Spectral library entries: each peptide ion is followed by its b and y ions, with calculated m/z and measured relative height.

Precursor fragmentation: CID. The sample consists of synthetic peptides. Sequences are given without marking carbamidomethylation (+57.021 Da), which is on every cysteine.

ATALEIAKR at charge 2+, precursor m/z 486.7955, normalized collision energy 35
173.09 60 b2
175.12 149 y1
244.13 78 b3
244.17 78 y4^2
303.21 112 y2
308.69 42 y5^2
357.21 90 b4
365.23 258 y6^2
374.25 304 y3
400.75 999 y7^2
451.28 303 y8^2
486.26 1 b5
599.34 83 b6
616.38 857 y5
670.38 46 b7
729.46 350 y6
798.47 17 b8
800.50 399 y7
901.55 8 y8

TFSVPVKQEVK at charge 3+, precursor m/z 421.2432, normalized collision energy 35
147.11 6 y1
188.12 1 y3^2
246.18 61 y2
249.12 134 b2
316.19 3 y5^2
336.16 4 b3
375.22 1 y3
414.25 127 y7^2
435.22 3 b4
444.25 2 b8^2
463.79 14 y8^2
503.28 6 y4
507.30 999 y9^2
508.77 105 b9^2
532.28 1 b5
558.31 2 b10^2
580.84 124 y10^2
631.34 7 b6
631.38 7 y5
730.45 1 y6
759.44 1 b7
827.50 14 y7
887.50 2 b8
1016.54 1 b9

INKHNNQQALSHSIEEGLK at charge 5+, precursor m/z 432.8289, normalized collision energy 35
147.11 20 y1
159.11 20 y3^2
165.10 1 b4^3
203.12 3 b5^3
223.63 7 y4^2
228.13 20 b2
241.13 12 b6^3
247.15 4 b4^2
260.20 24 y2
283.82 65 b7^3
288.16 8 y5^2
304.17 17 b5^2
317.22 392 y3
326.50 541 b8^3
333.84 10 y9^3
344.70 276 y6^2
350.18 669 b9^3
356.23 15 b3
361.19 54 b6^2
371.54 126 y10^3
387.88 80 b10^3
388.21 80 y7^2
395.22 69 y11^3
425.22 171 b7^2
437.90 11 y12^3
446.26 114 y4
456.74 36 y8^2
462.57 11 b12^3
480.59 112 y13^3
489.25 650 b8^2
491.58 104 b13^3
493.29 35 b4
500.26 639 y9^2
518.60 41 y14^3
524.77 334 b9^2
529.28 110 b14^3
556.62 999 y15^3
556.80 999 y10^2
572.29 14 b15^3
575.30 41 y5
581.31 8 b10^2
592.32 359 y11^2
602.30 45 y16^3
607.33 6 b5
615.31 30 b16^3
634.31 13 b17^3
645.00 1 y17^3
656.35 41 y12^2
672.01 2 b18^3
688.39 4 y6
693.36 1 b12^2
720.38 7 y13^2
721.37 5 b6
775.42 7 y7
777.40 17 y14^2
849.43 1 b7
922.46 1 b16^2
967.00 1 y17^2
1112.59 1 y10

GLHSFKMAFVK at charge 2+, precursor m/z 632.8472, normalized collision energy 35
246.18 56 y2
298.17 8 y5^2
308.17 129 b3
362.21 6 y6^2
393.25 61 y3
395.20 84 b4
401.21 19 b7^2
436.73 29 b8^2
464.29 68 y4
479.26 43 y8^2
510.26 107 b9^2
542.27 82 b5
547.79 999 y9^2
559.79 203 b10^2
595.33 166 y5
604.34 153 y10^2
670.37 44 b6
723.42 151 y6
801.41 55 b7
870.49 214 y7
872.44 97 b8
957.52 464 y8
1019.51 152 b9
1094.58 25 y9
1118.58 257 b10
1207.67 2 y10

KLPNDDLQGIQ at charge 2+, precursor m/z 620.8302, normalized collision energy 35
242.19 102 b2
260.16 60 y2
317.18 83 y3
339.24 8 b3
342.17 10 b6^2
445.24 79 y4
453.28 25 b4
462.74 12 b8^2
491.25 62 b9^2
547.80 330 b10^2
558.32 49 y5
568.31 111 b5
673.35 42 y6
683.34 47 b6
788.38 21 y7
796.42 125 b7
902.42 9 y8
924.48 331 b8
981.50 175 b9
999.47 403 y9
1094.58 999 b10
1112.56 30 y10

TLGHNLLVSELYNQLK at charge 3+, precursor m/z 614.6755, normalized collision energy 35
215.14 6 b2
251.65 1 y4^2
260.20 44 y2
262.13 1 b5^2
272.16 1 b3
333.18 12 y5^2
375.22 30 b7^2
388.26 40 y3
389.73 55 y6^2
424.75 137 b8^2
454.25 37 y7^2
468.27 72 b9^2
497.76 214 y8^2
502.30 290 y4
523.26 7 b5
532.79 421 b10^2
547.30 98 y9^2
589.33 717 b11^2
603.84 8 y10^2
636.35 20 b6
660.38 1 y11^2
665.36 999 y5
670.86 169 b12^2
717.40 12 y12^2
727.89 89 b13^2
749.43 133 b7
778.45 338 y6
791.91 165 b14^2
814.44 34 y14^2
848.46 729 b15^2
848.50 729 b8
870.99 1 y15^2
907.49 81 y7
935.53 29 b9
994.52 129 y8
1064.57 114 b10
1093.59 32 y9
1177.66 11 b11
1206.67 1 y10
1340.72 1 b12

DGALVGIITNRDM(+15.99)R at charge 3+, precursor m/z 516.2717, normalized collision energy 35
173.06 40 b2
175.12 2 y1
244.09 155 b3
297.14 3 y4^2
322.15 27 y2
354.17 22 y5^2
357.18 154 b4
404.69 40 y6^2
437.18 6 y3
456.25 185 b5
461.23 54 y7^2
546.28 737 y9^2
555.82 6 b11^2
595.82 999 y10^2
613.33 5 b12^2
626.35 11 b7
652.36 374 y11^2
686.85 1 b13^2
687.88 94 y12^2
716.39 5 y13^2
739.43 8 b8
840.48 5 b9

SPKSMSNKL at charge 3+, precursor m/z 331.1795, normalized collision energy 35
132.10 42 y1
157.10 70 b3^2
185.09 61 b2
187.62 14 y3^2
200.61 12 b4^2
231.14 213 y4^2
260.20 34 y2
266.13 90 b5^2
296.66 79 y5^2
309.65 227 b6^2
313.19 178 b3
340.18 4 y6^2
366.67 18 b7^2
374.24 313 y3
400.22 56 b4
404.22 332 y7^2
430.72 81 b8^2
452.75 728 y8^2
461.27 999 y4
531.26 95 b5
592.31 11 y5
618.29 9 b6
679.34 9 y6
732.33 5 b7
807.44 2 y7

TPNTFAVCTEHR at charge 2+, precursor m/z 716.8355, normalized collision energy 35
312.18 212 y2
313.15 94 b3
401.19 23 y6^2
414.20 104 b4
441.22 76 y3
510.24 81 y8^2
542.27 193 y4
560.76 93 y9^2
561.27 146 b5
617.79 505 y10^2
629.78 6 b11^2
632.30 101 b6
666.31 444 y11^2
702.30 757 y5
731.37 53 b7
801.37 610 y6
872.40 999 y7
891.40 26 b8
992.45 11 b9
1019.47 560 y8
1120.52 231 y9
1121.49 168 b10
1234.56 117 y10
1258.55 84 b11
1331.62 2 y11